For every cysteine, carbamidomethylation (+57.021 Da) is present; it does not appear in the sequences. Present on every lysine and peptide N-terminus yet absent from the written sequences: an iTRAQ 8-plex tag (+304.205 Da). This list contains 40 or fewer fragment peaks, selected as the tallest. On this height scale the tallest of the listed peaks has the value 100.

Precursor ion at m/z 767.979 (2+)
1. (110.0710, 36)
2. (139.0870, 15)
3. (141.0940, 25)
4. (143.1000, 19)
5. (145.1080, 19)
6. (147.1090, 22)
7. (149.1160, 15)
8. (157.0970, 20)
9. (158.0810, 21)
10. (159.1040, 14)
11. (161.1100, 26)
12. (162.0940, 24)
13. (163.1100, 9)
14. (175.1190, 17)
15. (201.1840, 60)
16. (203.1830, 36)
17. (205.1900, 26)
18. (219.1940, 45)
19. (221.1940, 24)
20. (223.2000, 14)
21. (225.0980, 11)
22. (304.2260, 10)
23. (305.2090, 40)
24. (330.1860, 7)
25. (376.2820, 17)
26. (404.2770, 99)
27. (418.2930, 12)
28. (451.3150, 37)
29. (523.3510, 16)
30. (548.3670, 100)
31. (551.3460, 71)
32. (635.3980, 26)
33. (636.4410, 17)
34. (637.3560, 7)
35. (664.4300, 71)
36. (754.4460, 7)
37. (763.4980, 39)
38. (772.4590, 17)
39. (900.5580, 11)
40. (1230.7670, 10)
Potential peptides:
1. VFLVHSPK | high
Modified residues: only the fixed ones | Elemental formula: C59[13C]14H119N17[15N]2O16 | Theoretical neutral mass: 1533.9493 Da | Matched intensity: 55% | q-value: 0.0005 | Precursor neutral mass: 1533.943 Da | Order not fixed by the main ion series: none
Ion assignments:
- immonium H, 110.0710
- internal HS, 225.0980
- intact tag, 305.2090
- a1, 376.2820
- b1, 404.2770
- y1, 451.3150
- a2, 523.3510
- y2, 548.3670
- b2, 551.3460
- y3, 635.3980
- a3, 636.4410
- b3, 664.4300
- y4-H2O, 754.4460
- b4, 763.4980
- y4, 772.4590
- b5, 900.5580

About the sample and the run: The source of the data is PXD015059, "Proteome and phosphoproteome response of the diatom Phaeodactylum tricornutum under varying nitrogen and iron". The origin of the sample is Phaeodactylum tricornutum. Sample conditions: material: cells. The sample was digested using trypsin. The instrument in this experiment was LTQ Orbitrap Velos.